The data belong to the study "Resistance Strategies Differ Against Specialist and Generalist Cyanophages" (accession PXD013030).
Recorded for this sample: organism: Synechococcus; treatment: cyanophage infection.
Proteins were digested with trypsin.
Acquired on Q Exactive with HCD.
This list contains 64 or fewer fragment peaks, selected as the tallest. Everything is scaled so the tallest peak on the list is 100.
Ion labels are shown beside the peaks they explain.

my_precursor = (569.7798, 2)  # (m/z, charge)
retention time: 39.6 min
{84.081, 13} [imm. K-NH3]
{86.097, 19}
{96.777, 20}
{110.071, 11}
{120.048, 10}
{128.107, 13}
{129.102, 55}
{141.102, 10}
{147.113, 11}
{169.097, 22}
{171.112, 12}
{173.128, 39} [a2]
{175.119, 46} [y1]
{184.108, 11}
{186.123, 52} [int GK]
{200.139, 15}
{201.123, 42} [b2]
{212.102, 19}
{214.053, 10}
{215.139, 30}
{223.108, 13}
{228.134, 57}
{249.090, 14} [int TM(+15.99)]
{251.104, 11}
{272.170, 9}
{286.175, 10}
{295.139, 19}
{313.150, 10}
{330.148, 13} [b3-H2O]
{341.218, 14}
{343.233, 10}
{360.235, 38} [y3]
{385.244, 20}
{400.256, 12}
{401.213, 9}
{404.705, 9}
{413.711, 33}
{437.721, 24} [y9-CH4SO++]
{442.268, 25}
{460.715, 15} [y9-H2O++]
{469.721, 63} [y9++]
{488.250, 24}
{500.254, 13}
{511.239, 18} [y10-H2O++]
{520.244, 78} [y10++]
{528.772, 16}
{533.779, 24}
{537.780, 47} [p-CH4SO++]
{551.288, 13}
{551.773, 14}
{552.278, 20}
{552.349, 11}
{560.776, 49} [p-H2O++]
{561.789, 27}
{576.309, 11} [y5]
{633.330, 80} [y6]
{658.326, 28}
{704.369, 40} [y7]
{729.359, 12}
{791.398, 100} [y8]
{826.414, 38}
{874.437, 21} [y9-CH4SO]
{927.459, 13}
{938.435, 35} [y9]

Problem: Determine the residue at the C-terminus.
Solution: R (arginine).

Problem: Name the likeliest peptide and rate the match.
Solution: {"VTM(+15.99)SAGTDGKR": "99%"}

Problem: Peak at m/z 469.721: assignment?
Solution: It is y9++ at m/z 469.721: the last 9 residues (MSAGTDGKR), charge 2+.

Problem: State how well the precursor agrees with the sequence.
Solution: m/z calculated: 569.7797. Resulting error: +0.2 ppm.

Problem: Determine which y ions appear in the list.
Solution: y1, y3, y5, y6, y7, y8, y9 and y10.